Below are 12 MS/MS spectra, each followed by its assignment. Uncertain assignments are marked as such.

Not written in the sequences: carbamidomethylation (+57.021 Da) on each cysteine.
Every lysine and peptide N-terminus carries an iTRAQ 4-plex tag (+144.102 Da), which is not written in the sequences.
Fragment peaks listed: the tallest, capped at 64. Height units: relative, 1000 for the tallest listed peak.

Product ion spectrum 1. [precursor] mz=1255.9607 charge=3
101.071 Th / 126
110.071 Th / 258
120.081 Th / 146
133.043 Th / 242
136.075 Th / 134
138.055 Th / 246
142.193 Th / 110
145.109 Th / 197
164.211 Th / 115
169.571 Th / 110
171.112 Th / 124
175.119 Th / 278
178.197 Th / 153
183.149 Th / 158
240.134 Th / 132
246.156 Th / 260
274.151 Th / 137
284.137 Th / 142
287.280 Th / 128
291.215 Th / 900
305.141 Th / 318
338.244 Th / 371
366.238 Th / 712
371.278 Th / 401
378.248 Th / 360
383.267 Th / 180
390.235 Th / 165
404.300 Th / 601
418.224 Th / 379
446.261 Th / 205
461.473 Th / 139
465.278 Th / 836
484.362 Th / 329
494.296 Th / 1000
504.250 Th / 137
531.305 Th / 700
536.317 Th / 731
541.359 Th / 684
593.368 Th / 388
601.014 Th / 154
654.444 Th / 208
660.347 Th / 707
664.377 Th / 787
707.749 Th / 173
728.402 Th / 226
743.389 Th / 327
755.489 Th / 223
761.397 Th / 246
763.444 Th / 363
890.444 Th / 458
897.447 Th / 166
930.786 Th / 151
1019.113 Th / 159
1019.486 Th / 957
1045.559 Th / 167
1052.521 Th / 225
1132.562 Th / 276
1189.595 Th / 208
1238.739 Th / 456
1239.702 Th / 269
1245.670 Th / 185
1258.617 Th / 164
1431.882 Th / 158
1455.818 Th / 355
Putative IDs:
1. CLLETEELGCLLGSDTCLTPLGSSCVTLHIK selected as M+1 | 0.99
Marked peaks:
mz,ion
1019.49,b7
291.22,y1
660.35,b4
531.31,b3
541.36,y3
404.30,y2
890.44,b6
418.22,b2
378.25,y5++
1455.82,y12
743.39,b5-H2O
305.14,b1
1132.56,b8
110.07,imm H
761.40,b5
133.04,imm C(cam)
728.40,y12++
755.49,y5
1189.60,b9
654.44,y4
145.11,tag ion
1245.67,y10
390.24,a2
171.11,LG internal

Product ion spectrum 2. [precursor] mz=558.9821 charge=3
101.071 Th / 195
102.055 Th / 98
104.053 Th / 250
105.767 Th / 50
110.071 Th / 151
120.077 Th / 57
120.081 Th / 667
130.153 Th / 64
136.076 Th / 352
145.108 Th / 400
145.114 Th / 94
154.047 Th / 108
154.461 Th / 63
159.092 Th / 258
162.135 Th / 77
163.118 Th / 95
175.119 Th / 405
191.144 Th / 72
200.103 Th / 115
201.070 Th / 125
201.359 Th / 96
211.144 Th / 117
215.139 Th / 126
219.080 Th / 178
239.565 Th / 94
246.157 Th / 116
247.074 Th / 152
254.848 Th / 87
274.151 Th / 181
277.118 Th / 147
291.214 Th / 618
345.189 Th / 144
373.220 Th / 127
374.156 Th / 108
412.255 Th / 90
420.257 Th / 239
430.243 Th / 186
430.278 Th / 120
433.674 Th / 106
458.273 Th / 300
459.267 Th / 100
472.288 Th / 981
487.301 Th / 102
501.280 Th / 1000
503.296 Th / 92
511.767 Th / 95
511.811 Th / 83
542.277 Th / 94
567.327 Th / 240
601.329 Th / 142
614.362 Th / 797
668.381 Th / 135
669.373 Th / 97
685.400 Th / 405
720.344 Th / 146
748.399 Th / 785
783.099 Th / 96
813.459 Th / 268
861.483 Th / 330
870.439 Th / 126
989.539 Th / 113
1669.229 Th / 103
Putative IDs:
1. EVQLAQIFEPLSR selected as M+1 | 0.99
Marked peaks:
mz,ion
501.28,b3
472.29,y4
614.36,b4
748.40,y6
120.08,imm F
175.12,y1
685.40,b5
145.11,tag ion
861.48,y7
813.46,b6
101.07,imm Q
274.15,b1
277.12,FE internal
601.33,y5
373.22,b2
211.14,PL internal
246.16,a1
200.10,AQ internal
989.54,y8
102.06,imm E
412.26,VQLA internal

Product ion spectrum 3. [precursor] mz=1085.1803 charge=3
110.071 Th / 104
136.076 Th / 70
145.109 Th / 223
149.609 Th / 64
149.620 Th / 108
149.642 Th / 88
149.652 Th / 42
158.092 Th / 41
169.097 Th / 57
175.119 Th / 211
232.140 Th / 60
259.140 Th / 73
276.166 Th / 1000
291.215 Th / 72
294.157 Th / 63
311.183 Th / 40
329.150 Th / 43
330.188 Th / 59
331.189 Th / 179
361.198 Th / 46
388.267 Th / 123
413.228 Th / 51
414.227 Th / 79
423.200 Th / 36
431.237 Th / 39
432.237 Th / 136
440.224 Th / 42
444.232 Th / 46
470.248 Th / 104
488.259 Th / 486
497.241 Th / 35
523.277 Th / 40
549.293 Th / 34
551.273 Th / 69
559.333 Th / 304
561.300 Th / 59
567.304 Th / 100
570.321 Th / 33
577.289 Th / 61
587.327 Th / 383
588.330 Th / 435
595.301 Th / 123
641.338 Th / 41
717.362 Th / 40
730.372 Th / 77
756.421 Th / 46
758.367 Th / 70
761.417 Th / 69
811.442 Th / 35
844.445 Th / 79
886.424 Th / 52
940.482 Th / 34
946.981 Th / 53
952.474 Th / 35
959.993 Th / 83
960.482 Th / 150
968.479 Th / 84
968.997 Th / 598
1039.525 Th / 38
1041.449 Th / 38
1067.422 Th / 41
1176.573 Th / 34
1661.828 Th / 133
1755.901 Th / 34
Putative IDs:
1. WTYYQAEDDPGREQTGLEAHSLGLDTR selected as M+1 | 0.90
Marked peaks:
mz,ion
276.17,y2
969.00,y18++
145.11,tag ion
175.12,y1
331.19,b1
960.48,y18-NH3++
432.24,b2
595.30,b3
110.07,imm H
567.30,a3
959.99,y18-H2O++
414.23,b2-H2O
730.37,a4
259.14,y2-NH3
758.37,b4
136.08,imm Y
761.42,y7
577.29,b3-H2O
561.30,y5
886.42,b5
440.22,PGRE internal
158.09,y1-NH3
311.18,PGR internal

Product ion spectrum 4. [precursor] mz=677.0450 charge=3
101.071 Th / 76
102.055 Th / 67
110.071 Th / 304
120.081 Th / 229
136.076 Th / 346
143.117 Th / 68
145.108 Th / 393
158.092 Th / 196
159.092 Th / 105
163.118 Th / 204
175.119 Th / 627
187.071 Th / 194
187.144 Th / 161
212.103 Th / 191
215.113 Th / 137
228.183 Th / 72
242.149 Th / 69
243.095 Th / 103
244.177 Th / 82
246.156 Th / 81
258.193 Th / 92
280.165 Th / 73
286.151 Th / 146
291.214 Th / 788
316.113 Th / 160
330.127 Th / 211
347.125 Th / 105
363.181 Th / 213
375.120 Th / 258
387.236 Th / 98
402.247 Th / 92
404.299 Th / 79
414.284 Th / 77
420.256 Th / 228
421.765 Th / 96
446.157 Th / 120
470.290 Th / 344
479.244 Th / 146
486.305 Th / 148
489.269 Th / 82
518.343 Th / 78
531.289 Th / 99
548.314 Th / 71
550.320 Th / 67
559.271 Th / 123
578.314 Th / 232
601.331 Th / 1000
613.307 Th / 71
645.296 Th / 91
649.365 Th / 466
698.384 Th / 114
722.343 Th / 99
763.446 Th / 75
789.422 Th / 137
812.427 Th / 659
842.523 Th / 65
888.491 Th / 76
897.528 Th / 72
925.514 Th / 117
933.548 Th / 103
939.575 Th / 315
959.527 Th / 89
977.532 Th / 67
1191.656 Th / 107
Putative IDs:
1. LEVDPNIQAVRTQEK selected as M+1 | 0.40
2. LEVDPNIQ[Deamidated]AVRTQEK | 0.30
3. LEVDPNIQAVRTQ[Deamidated]EK | 0.20
A deamidated peptide is hard to tell from a heavier isotope of the unmodified one.
Marked peaks (first sequence):
mz,ion
601.33,b4
291.21,y1
812.43,b6
649.37,y4
145.11,tag ion
420.26,y2
486.31,b3
925.51,b7
698.38,b5
531.29,y3-NH3
387.24,b2
258.19,b1
402.25,y2-H2O
101.07,imm Q
548.31,y3
102.06,imm E

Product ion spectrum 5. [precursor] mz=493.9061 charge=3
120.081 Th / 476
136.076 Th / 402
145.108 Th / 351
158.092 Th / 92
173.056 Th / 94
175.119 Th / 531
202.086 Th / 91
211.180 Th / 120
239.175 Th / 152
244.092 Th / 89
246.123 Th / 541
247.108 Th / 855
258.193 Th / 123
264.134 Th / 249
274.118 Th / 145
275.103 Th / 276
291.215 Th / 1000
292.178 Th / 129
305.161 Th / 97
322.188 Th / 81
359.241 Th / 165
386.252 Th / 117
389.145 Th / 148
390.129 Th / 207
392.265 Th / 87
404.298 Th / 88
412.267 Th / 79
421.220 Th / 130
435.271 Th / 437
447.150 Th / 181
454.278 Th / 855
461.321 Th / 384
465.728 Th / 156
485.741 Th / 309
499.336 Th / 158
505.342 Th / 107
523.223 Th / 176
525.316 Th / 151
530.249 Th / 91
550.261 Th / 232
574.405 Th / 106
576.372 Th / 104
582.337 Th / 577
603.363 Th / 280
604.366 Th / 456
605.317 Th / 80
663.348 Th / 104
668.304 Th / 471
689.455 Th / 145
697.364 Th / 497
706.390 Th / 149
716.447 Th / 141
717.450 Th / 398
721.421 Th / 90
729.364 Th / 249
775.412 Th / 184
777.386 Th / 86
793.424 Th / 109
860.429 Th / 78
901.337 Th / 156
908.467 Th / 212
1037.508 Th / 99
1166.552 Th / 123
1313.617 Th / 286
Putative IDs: none found

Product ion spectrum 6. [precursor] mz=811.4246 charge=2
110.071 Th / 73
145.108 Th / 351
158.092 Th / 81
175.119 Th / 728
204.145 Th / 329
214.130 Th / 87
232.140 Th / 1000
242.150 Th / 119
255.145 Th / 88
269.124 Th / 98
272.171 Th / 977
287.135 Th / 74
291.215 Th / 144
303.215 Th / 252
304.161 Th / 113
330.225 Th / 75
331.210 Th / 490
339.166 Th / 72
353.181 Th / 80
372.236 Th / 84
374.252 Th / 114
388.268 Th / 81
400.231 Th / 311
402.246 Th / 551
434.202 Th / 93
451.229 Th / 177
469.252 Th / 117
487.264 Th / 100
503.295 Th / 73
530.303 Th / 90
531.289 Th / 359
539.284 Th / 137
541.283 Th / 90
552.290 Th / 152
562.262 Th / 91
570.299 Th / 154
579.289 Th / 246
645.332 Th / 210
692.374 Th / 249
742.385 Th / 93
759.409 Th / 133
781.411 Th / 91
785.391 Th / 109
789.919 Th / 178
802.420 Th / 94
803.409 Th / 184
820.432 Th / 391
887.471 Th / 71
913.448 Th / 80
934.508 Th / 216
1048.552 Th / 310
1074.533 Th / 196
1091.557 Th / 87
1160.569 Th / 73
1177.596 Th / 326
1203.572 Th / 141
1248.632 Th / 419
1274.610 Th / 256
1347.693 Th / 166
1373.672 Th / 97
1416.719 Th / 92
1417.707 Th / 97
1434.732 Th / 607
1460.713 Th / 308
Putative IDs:
1. SVAENR[Deamidated]QLQFER | 0.85
2. something unlisted | 0.15
Marked peaks:
mz,ion
232.14,b1
175.12,y1
402.25,b3
331.21,b2
820.43,y6
531.29,b4
145.11,tag ion
204.15,a1
1274.61,y10-NH3
303.22,a2
692.37,y5
579.29,y4
645.33,b5
1074.53,y8-NH3
803.41,y6-NH3
451.23,y3
1203.57,y9-NH3
242.15,QL internal
374.25,a3
304.16,y2
785.39,b6-NH3
1373.67,y11-NH3
802.42,b6
434.20,y3-NH3
562.26,y4-NH3
1091.56,y8
158.09,y1-NH3
913.45,b7-NH3
287.14,y2-NH3
503.30,a4

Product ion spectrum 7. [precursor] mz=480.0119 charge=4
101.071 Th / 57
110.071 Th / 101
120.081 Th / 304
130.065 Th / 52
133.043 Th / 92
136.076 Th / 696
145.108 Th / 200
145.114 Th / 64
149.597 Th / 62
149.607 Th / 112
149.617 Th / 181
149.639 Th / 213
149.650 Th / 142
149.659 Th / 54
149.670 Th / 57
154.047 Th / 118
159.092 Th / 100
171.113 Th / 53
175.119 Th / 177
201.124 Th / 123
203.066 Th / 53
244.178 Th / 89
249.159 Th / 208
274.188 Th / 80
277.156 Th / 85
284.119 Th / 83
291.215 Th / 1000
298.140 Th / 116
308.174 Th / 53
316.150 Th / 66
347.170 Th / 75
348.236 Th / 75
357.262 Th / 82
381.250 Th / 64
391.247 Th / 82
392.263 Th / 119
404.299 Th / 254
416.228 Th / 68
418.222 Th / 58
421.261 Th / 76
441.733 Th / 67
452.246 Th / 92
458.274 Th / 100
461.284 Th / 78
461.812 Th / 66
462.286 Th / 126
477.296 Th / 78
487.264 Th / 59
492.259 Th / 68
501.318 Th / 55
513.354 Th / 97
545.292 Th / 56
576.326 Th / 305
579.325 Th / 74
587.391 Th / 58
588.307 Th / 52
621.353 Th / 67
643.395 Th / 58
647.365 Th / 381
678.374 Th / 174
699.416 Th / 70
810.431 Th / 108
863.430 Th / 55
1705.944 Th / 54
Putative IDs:
1. VFANAYLSDLGGCIK selected as M+1 | 0.99
Marked peaks:
mz,ion
291.22,y1
136.08,imm Y
647.37,b5
576.33,b4
120.08,imm F
404.30,y2
249.16,YL-CO internal
145.11,tag ion
678.37,y5
462.29,b3
201.12,LS internal
298.14,LSD-H2O internal
810.43,b6
133.04,imm C(cam)
244.18,b1
277.16,YL internal
391.25,b2
274.19,y1-NH3
621.35,y4
316.15,LSD internal
545.29,y9-NH3++
171.11,LG internal
203.07,SD internal

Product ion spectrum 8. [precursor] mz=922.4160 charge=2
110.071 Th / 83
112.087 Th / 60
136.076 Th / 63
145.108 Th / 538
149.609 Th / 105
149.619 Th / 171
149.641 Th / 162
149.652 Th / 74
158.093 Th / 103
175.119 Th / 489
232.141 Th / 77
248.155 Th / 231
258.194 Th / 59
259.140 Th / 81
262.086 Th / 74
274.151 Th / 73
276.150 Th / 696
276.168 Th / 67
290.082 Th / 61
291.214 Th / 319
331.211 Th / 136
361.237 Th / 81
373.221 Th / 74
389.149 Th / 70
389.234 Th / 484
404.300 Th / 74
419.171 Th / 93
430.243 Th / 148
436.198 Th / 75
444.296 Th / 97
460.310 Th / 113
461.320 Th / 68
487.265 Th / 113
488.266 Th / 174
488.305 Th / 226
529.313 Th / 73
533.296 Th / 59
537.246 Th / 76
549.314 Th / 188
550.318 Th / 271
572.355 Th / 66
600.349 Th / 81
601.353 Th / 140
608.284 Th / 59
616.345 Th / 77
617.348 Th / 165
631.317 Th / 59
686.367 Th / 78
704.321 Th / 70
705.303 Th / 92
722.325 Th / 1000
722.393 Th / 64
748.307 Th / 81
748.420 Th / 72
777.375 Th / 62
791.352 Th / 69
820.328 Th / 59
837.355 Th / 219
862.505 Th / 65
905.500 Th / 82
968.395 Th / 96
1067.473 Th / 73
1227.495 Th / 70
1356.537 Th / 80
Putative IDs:
1. MIVECVMN[Deamidated]NATCTR | 0.98
Marked peaks:
mz,ion
722.33,y6
276.15,b1
145.11,tag ion
175.12,y1
389.23,b2
248.16,a1
488.31,b3
837.36,y7
617.35,b4
460.31,a3
158.09,y1-NH3
968.40,y8
419.17,y3-NH3
705.30,y6-NH3
361.24,a2
259.14,y2-NH3
1356.54,y11
537.25,y4
436.20,y3
262.09,TC internal
1067.47,y9
704.32,y6-H2O
389.15,VEC internal
1227.50,y10
276.17,y2
777.38,b5
290.08,EC internal
112.09,imm R-NH3
820.33,y7-NH3
608.28,y5

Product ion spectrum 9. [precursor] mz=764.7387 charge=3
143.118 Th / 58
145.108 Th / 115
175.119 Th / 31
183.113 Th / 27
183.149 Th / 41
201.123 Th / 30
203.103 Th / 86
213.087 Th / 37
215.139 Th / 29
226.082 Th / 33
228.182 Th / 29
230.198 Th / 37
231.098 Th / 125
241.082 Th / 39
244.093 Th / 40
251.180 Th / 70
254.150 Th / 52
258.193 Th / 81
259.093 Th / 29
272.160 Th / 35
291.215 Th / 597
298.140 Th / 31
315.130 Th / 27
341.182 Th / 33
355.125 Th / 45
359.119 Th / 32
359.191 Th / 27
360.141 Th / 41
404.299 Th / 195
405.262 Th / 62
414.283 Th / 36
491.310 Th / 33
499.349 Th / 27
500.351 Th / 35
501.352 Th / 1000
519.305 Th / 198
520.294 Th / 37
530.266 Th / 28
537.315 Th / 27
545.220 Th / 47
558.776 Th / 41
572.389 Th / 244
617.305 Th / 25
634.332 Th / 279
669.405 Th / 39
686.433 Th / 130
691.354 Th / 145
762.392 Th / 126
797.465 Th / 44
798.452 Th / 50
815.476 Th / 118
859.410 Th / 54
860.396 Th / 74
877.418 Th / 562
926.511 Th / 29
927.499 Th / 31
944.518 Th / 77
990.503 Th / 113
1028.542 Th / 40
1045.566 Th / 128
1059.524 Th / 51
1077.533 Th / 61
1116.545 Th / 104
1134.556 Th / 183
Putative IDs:
1. IFNN[Deamidated]GADLSGITEENAPLK | 0.98
Marked peaks:
mz,ion
501.35,y3
291.22,y1
877.42,b7
634.33,b4
572.39,y4
519.31,b3
404.30,y2
1134.56,b10
691.35,b5
686.43,y5
1045.57,y8
762.39,b6
231.10,TE internal
815.48,y6
145.11,tag ion
990.50,b8
1116.55,b10-H2O
203.10,TE-CO internal
258.19,b1
944.52,y7
860.40,b7-NH3
251.18,y3++
405.26,b2
1077.53,b9
859.41,b7-H2O
254.15,GIT-H2O internal
1059.52,b9-H2O
798.45,y6-NH3
797.47,y6-H2O
360.14,TEE internal
244.09,EN internal
1028.54,y8-NH3
669.41,y5-NH3
241.08,EE-H2O internal
213.09,TE-H2O internal
230.20,a1
272.16,GIT internal
226.08,EN-H2O internal
491.31,a3
359.12,N[Deamidated]GAD internal
927.50,y7-NH3
201.12,LS internal
215.14,IT internal
259.09,EE internal
926.51,y7-H2O
315.13,ENA internal
359.19,SGIT internal
183.11,LS-H2O internal
617.31,b4-NH3

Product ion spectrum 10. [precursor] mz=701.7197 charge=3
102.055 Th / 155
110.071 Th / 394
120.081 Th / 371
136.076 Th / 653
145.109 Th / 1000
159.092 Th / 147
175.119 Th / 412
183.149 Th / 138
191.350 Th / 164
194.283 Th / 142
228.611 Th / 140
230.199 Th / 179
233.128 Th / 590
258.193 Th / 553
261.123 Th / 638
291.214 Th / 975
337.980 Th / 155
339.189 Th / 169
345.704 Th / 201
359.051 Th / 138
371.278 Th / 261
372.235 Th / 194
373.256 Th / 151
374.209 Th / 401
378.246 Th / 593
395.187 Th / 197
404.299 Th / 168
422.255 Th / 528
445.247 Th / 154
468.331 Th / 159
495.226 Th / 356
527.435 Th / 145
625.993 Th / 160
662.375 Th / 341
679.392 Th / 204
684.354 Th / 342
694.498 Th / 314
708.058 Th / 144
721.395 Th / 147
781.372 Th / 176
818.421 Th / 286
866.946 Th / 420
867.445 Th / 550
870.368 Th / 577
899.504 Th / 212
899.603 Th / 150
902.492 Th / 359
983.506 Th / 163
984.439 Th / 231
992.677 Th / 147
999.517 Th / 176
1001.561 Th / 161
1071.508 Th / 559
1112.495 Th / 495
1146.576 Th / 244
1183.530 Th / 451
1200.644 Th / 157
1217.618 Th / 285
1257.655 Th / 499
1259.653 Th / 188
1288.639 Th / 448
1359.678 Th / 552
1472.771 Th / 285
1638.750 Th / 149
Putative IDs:
1. ILPYLAAAYALDHFSK with a sodium ion in place of a proton (+21.982 Da); the site is not settled | 0.90
Marked peaks:
mz,ion
145.11,tag ion
291.21,y1
136.08,imm Y
378.25,y2
258.19,b1
1359.68,y11
867.45,y14++ isotope
1288.64,y10
866.95,y14++
374.21,LPY internal
110.07,imm H
120.08,imm F
662.38,y4
818.42,y13++
1217.62,y9
1472.77,y12
371.28,b2
1146.58,y8
230.20,a1
781.37,y5-H2O
983.51,y7
468.33,b3
445.25,PYLA internal

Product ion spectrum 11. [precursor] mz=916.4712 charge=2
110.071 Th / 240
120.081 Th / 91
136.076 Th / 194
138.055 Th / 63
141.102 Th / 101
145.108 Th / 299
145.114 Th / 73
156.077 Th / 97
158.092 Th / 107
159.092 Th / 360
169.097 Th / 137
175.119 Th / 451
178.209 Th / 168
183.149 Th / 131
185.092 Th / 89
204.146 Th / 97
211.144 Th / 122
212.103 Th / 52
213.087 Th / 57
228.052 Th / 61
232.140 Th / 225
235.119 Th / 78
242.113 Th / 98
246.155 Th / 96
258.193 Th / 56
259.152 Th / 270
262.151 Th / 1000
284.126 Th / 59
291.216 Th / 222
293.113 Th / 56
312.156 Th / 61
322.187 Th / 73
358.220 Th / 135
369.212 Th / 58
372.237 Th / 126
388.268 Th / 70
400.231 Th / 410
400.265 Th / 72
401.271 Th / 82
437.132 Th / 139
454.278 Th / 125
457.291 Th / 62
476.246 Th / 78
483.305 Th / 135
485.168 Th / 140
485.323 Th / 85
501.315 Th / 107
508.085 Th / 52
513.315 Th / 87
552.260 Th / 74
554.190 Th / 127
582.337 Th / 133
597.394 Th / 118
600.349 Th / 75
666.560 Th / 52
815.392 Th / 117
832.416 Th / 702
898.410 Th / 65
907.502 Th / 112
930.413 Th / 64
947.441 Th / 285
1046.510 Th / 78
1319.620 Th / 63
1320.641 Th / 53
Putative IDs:
1. SPAISWVN[Deamidated]NLEVDSR | 0.99
Marked peaks:
mz,ion
262.15,y2
832.42,y7
175.12,y1
400.23,b3
159.09,imm W
145.11,tag ion
947.44,y8
232.14,b1
169.10,PA internal
582.34,b5-H2O
372.24,a3
815.39,y7-NH3
158.09,y1-NH3
141.10,PA-CO internal
204.15,a1
513.32,b4
485.32,a4
476.25,y4
1046.51,y9
600.35,b5
930.41,y8-NH3
1319.62,y11
369.21,PAIS internal

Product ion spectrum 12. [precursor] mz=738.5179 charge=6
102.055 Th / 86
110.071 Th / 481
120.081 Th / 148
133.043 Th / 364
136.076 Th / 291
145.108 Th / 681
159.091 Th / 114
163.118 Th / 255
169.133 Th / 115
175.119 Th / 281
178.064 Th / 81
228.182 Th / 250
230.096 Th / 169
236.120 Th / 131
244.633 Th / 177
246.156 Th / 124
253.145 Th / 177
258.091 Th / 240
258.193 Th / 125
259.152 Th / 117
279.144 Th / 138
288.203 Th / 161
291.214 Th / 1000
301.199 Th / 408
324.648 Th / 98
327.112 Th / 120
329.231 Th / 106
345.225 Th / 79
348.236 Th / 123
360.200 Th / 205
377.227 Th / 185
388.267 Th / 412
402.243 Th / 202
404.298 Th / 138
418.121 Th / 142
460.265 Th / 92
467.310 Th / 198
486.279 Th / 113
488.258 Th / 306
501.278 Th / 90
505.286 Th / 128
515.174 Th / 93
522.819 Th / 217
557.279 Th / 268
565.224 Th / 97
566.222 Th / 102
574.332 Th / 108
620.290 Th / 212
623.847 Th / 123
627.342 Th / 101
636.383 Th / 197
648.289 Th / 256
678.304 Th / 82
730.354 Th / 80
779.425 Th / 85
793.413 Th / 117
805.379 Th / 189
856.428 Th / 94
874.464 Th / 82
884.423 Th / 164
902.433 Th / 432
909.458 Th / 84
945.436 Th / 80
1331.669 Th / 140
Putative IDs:
1. TNQCPPPCCPPKPCCPPKPCCPQKPPCCPK selected as M+1 | 0.85
2. something unlisted | 0.15
Marked peaks:
mz,ion
291.21,y1
145.11,tag ion
902.43,y6
388.27,y2
133.04,imm C(cam)
488.26,b3
648.29,b4
620.29,a4
360.20,b2
467.31,PPK internal
805.38,y5
884.42,PCCPPK internal
418.12,PCC internal
246.16,b1
627.34,CPPK internal
515.17,PPCC internal
460.27,a3

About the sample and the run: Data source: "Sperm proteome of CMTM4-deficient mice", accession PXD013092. The sample was taken from Mus musculus. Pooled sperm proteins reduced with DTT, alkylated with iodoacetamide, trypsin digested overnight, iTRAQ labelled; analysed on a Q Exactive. Recorded for this sample: material: sperm; itraq mix: Cmtm4 knockout and wild type. Proteins were subjected to digestion with trypsin. Spectrometer: Q Exactive.